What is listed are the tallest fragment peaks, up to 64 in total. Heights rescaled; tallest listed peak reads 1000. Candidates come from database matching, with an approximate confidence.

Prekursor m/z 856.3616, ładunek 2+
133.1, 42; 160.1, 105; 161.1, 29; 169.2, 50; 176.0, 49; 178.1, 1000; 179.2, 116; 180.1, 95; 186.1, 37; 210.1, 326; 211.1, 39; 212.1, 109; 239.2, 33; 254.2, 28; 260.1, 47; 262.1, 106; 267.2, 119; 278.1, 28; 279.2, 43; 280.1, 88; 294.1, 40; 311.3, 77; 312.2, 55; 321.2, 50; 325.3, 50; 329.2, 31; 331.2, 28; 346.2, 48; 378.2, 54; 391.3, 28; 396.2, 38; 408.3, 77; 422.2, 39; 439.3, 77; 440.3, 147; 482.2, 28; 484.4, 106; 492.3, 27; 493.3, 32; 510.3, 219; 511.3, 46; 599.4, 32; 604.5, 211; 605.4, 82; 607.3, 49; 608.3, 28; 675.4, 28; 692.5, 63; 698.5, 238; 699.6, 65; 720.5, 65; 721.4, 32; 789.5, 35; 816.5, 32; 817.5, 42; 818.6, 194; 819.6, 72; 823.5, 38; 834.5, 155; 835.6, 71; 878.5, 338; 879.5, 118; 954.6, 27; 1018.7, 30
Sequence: HEENPINPGVGQC(cam)C(cam)T
Match confidence: 0.99
Modified residues: carbamidomethylation on C13 and carbamidomethylation on C14 | Monoisotopic mass: 1710.7090 Da | Backbone bonds with an ion: 7 of 14 | Specificity: one end was not made by the enzyme
Annotation:
m/z 280.1: y2
m/z 440.3: y3
m/z 878.5: y8
m/z 267.2: b2
m/z 396.2: b3
m/z 510.3: b4
m/z 720.5: b6
m/z 834.5: b7
m/z 422.2: y3-H2O
m/z 378.2: b3-H2O
m/z 492.3: b4-H2O
m/z 493.3: b4-NH3
m/z 816.5: b7-H2O
m/z 817.5: b7-NH3
m/z 239.2: a2
m/z 482.2: a4
m/z 692.5: a6
m/z 511.3: b4 isotope
m/z 721.4: b6 isotope
m/z 835.6: b7 isotope
m/z 879.5: y8 isotope

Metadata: The digesting enzyme was trypsin. Peptides were fragmented with HCD. Fragment m/z values are accurate only to about 0.5.